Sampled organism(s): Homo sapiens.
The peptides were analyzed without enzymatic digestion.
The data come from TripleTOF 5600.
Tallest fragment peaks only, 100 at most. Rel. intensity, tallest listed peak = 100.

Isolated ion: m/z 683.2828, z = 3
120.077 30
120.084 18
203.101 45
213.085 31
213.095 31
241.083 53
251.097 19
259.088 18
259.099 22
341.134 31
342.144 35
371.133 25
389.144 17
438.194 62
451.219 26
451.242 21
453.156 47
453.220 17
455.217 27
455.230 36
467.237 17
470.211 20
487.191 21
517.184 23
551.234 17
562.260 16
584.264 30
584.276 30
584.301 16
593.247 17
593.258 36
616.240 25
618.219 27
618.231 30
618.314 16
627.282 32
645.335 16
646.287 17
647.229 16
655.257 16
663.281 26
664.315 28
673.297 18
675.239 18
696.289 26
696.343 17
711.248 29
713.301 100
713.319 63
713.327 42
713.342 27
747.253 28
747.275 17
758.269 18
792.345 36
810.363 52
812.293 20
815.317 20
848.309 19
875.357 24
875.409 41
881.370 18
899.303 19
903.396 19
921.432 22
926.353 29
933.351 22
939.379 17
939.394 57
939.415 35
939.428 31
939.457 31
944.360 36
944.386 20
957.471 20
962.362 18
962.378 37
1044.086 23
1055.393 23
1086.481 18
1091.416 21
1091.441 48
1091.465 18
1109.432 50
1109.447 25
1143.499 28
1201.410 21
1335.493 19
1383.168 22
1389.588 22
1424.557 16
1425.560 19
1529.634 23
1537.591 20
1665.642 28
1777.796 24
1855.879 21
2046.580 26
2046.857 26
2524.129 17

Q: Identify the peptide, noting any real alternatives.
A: EEEETETNFPEPPQDQE
Assignment confidence: near certain
Close rivals: none found

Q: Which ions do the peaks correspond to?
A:
| m/z | ion |
|---|---|
| 616.240 | y5 |
| 713.319 | y6 +P |
| 939.415 | y8 +PE |
| 1086.481 | y9 +F |
| 259.088 | b2 +EE |
| 517.184 | b4 +EE |
| 618.231 | b5 +T |
| 747.275 | b6 +E |
| 848.309 | b7 +T |
| 962.362 | b8 +N |
| 1109.432 | b9 +F |
| 1335.493 | b11 +PE |
| 1529.634 | b13 +PP |
| 696.289 | y6-NH3 |
| 241.083 | b2-H2O |
| 944.360 | b8-H2O |
| 1091.416 | b9-H2O |

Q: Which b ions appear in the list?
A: b2, b4, b5, b6, b7, b8, b9, b11 and b13.

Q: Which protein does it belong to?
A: B-lymphocyte antigen CD20 (MS4A1, P11836), residues 271 to 287.